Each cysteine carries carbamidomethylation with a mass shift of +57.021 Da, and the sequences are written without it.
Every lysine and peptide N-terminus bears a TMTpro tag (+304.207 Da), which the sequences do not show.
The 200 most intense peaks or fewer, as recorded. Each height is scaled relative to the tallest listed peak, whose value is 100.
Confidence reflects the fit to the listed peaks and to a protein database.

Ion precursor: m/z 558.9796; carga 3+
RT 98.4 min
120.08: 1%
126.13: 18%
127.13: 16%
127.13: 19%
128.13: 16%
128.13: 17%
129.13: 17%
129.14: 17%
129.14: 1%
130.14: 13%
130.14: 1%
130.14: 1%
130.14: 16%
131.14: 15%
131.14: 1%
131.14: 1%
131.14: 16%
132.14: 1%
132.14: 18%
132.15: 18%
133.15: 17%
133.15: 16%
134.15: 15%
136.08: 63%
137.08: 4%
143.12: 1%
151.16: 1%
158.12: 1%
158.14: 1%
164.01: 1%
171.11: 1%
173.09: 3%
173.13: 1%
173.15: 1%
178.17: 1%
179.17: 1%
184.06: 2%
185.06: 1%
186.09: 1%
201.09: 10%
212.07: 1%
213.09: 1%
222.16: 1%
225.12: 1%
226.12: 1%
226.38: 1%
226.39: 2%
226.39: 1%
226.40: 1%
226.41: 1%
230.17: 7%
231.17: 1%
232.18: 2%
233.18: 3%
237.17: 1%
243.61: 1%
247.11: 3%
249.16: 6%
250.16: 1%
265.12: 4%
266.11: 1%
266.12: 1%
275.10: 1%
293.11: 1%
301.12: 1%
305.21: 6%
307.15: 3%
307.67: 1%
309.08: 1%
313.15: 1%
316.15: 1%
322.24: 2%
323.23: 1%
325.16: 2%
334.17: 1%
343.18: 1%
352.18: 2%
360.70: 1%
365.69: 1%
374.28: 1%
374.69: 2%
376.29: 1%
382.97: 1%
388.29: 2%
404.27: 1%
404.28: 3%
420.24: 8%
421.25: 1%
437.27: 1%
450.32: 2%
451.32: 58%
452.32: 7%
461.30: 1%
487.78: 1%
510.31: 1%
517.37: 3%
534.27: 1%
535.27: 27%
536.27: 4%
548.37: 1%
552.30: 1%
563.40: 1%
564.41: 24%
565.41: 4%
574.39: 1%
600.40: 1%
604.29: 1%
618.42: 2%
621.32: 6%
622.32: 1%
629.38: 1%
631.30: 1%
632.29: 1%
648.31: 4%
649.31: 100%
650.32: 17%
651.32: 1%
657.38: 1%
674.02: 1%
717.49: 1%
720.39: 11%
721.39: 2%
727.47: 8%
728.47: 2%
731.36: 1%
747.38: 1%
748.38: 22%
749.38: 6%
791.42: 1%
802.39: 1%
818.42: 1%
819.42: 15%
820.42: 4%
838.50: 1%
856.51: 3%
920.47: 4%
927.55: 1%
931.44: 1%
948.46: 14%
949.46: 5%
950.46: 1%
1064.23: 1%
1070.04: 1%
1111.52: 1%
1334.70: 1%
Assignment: DDNVAEYLK
Confidence: 0.99
Modifications: only the fixed ones
Molecular formula: C62[13C]14H121N13[15N]4O24
Explained intensity: 89%
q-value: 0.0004
Precursor neutral mass: 1673.917 Da
Order taken from the database: none
Annotated peaks:
m/z 451.32: y1
m/z 564.41: y2
m/z 727.47: y3
m/z 856.51: y4
m/z 927.55: y5
m/z 420.24: b1
m/z 535.27: b2
m/z 649.31: b3
m/z 748.38: b4
m/z 819.42: b5
m/z 948.46: b6
m/z 1111.52: b7
m/z 838.50: y4-18
m/z 631.30: b3-18
m/z 632.29: b3-17
m/z 731.36: b4-17
m/z 802.39: b5-17
m/z 931.44: b6-17
m/z 621.32: a3
m/z 720.39: a4
m/z 791.42: a5
m/z 920.47: a6
m/z 143.12: internal-VA-28
m/z 171.11: internal-VA
m/z 173.09: internal-AE-28
m/z 201.09: internal-AE
m/z 265.12: internal-EY-28
m/z 275.10: internal-EY-18
m/z 293.11: internal-EY
m/z 136.08: imm Y
m/z 305.21: tag ion
m/z 126.13: reporter
m/z 127.13: reporter
m/z 127.13: reporter
m/z 128.13: reporter
m/z 128.13: reporter
m/z 129.13: reporter
m/z 129.14: reporter
m/z 129.14: reporter
m/z 130.14: reporter
m/z 130.14: reporter
m/z 130.14: reporter
m/z 130.14: reporter
m/z 131.14: reporter
m/z 131.14: reporter
m/z 131.14: reporter
m/z 131.14: reporter
m/z 132.14: reporter
m/z 132.14: reporter
m/z 132.15: reporter
m/z 133.15: reporter
m/z 133.15: reporter
m/z 134.15: reporter
m/z 137.08: imm Y isotope
m/z 266.12: internal-EY-28 isotope
m/z 421.25: b1 isotope
m/z 452.32: y1 isotope
m/z 536.27: b2 isotope
m/z 565.41: y2 isotope
m/z 622.32: a3 isotope
m/z 650.32: b3 isotope
m/z 651.32: b3 2nd isotope
m/z 721.39: a4 isotope
m/z 728.47: y3 isotope
m/z 749.38: b4 isotope
m/z 820.42: b5 isotope
m/z 949.46: b6 isotope
m/z 950.46: b6 2nd isotope

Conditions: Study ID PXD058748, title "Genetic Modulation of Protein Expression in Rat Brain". The biological source of the sample is Rattus norvegicus. Sample conditions: material: whole brain. The proteins were cleaved with trypsin. MS/MS on Orbitrap Fusion, fragmentation by HCD.